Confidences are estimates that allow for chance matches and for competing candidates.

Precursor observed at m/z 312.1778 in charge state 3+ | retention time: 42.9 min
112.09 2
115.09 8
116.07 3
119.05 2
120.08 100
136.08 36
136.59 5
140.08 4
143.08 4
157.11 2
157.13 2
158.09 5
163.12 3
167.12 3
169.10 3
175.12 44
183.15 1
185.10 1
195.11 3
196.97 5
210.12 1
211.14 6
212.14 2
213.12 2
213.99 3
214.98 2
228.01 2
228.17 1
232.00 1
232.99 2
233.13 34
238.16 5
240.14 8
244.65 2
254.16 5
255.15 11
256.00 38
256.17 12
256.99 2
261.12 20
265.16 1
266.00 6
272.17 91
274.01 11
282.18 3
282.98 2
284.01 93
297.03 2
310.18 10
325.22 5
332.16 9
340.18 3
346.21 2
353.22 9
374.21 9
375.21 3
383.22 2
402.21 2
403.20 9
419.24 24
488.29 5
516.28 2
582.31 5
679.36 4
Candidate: AALPYFPR
Confidence in the match: almost certain
Modifications: none
Monoisotopic mass: 933.5072 Da
Protein match: Olfactomedin-like protein 3 (OLFML3, Q9NRN5)
Protein positions: 360-367
Taxon: Homo sapiens
Measured neutral mass: 933.512 Da
Peaks accounted for:
112.09,Imm-R-NH3
115.09,a2
120.08,Imm-F
136.08,Imm-Y
136.59,y2 2+
143.08,b2
157.11,y1-H2O
158.09,y1-NH3
175.12,y1
183.15,LP-CO internal
210.12,y3 2+
211.14,LP internal
228.17,a3
233.13,PY-CO internal
238.16,b3-H2O
254.16,y2-H2O
255.15,y2-NH3
256.17,b3
261.12,PY internal
272.17,y2
282.18,ALP internal
325.22,a4
340.18,y5 2+
353.22,b4
374.21,LPY internal
402.21,y3-NH3
419.24,y3
488.29,a5
516.28,b5
582.31,y4
679.36,y5

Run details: The sample under study is from Homo sapiens. The digesting enzyme was trypsin. Which fragmentation method? HCD.